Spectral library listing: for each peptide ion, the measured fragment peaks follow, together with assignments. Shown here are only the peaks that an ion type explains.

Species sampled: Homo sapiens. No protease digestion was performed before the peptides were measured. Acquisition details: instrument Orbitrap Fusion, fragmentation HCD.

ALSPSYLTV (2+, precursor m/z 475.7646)
86.096 / 999 immonium L/I
118.086 / 657 y1
136.075 / 427 immonium Y
157.097 / 105 internal-SP-CO
157.133 / 690 a2
167.081 / 110 internal-SP-H2O
185.092 / 196 internal-SP
185.128 / 476 b2
201.123 / 199 y2-H2O
215.139 / 74 internal-LT
219.134 / 704 y2
223.108 / 59 internal-SY-CO
249.160 / 43 internal-YL-CO
251.103 / 50 internal-SY
254.114 / 117 internal-SPS-H2O
272.124 / 54 internal-SPS
272.160 / 214 b3
277.155 / 42 internal-YL
314.208 / 43 y3-H2O
330.145 / 147 internal-PSY-H2O
332.218 / 75 y3
348.155 / 147 internal-PSY
435.188 / 47 internal-SPSY
461.239 / 71 internal-PSYL
466.758 / 70 parent-H2O++
601.299 / 140 b6-H2O
619.309 / 169 b6
661.356 / 98 y6-H2O
679.366 / 204 y6
704.398 / 55 a7
714.382 / 176 b7-H2O
732.392 / 270 b7
748.388 / 146 y7-H2O
766.398 / 269 y7
815.430 / 226 b8-H2O
833.440 / 257 b8
Confidence: 99%

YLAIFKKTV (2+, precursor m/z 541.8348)
84.081 / 791 immonium K-NH3
86.096 / 999 immonium L/I
101.107 / 46 immonium K
120.081 / 97 immonium F
136.076 / 590 immonium Y
249.160 / 389 a2
277.155 / 175 b2
347.230 / 50 y3
348.192 / 76 b3
475.325 / 48 y4
622.394 / 80 y5
806.514 / 160 y7
Confidence: 99%

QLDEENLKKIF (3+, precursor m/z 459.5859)
101.071 / 22 a1
102.055 / 54 immonium E
120.081 / 208 immonium F
166.086 / 120 y1
214.155 / 50 a2
217.082 / 74 internal-DE-CO
224.139 / 48 b2-H2O
225.123 / 82 b2-NH3
242.150 / 18 b2
242.186 / 30 internal-LK
244.093 / 25 internal-EN
245.077 / 87 internal-DE
257.197 / 42 internal-KK
279.170 / 36 y2
339.166 / 70 b3-H2O
340.150 / 44 b3-NH3
370.281 / 28 internal-LKK
381.747 / 32 y6++
407.266 / 39 y3
437.263 / 28 y7-H2O++
446.269 / 86 y7++
453.582 / 999 parent-H2O+++
468.209 / 57 b4-H2O
488.163 / 25 internal-DEEN
501.785 / 56 y8-H2O++
510.790 / 90 y8++
535.361 / 56 y4
540.788 / 21 b9-H2O++
559.298 / 79 y9-H2O++
568.304 / 446 y9++
597.252 / 44 b5-H2O
597.332 / 25 b10-H2O++
624.845 / 31 y10++
648.444 / 20 y5
711.294 / 57 b6-H2O
824.378 / 26 b7-H2O
952.482 / 22 b8-H2O
Confidence: 99%

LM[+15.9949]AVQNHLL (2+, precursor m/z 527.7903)
84.044 / 65 immonium Q-NH3
86.096 / 999 immonium L/I
110.071 / 238 immonium H
132.102 / 77 y1
197.129 / 139 b2-CH4SO
227.175 / 68 y2-H2O
261.127 / 275 b2
332.165 / 114 b3
462.243 / 106 b8++
495.791 / 56 parent-CH4SO++
496.290 / 137 y4
624.349 / 90 y5
723.417 / 79 y6
794.454 / 363 y7
941.495 / 66 y8
Confidence: 99%